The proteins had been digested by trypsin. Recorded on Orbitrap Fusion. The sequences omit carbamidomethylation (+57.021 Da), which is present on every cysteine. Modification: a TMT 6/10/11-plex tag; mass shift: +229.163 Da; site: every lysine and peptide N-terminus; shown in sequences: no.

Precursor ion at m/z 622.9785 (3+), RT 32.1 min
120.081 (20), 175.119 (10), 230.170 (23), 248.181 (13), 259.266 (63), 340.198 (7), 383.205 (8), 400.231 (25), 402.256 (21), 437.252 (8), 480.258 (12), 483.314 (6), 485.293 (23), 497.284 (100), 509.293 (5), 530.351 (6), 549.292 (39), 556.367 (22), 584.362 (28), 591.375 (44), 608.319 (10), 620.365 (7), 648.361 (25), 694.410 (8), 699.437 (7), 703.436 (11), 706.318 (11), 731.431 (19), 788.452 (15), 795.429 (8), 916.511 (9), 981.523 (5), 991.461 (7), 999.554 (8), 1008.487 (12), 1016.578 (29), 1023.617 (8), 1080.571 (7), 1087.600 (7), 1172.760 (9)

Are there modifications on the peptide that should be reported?
Affirmative: oxidation on M3 and oxidation on M8.

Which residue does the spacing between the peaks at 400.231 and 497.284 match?
The observed gap, 97.053, agrees with the residue mass of proline (P), 97.053.

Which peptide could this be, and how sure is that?
* TAM[+15.9949]VFGQM[+15.9949]NEPPGAR [90%]

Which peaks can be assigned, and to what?
120.081 = F immonium, 175.119 = y(1), 230.170 = whole tag, 383.205 = y(4)-NH3, 400.231 = y(4), 402.256 = b(2), 480.258 = y(5)-NH3, 485.293 = b(3)-CH4SO, 497.284 = y(5), 549.292 = b(3), 584.362 = b(4)-CH4SO, 608.319 = y(6)-H2O, 620.365 = a(4), 648.361 = b(4), 731.431 = b(5)-CH4SO, 788.452 = b(6)-CH4SO, 795.429 = b(5), 916.511 = b(7)-CH4SO, 1008.487 = y(10)-CH4SO

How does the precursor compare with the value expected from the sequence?
The m/z calculates to 622.9728, so the error is +9.1 ppm.

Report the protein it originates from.
ATP synthase subunit beta (atpD, P37809), residues 211 to 225.

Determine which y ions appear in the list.
y1, y4 and y5.

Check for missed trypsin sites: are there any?
No, none.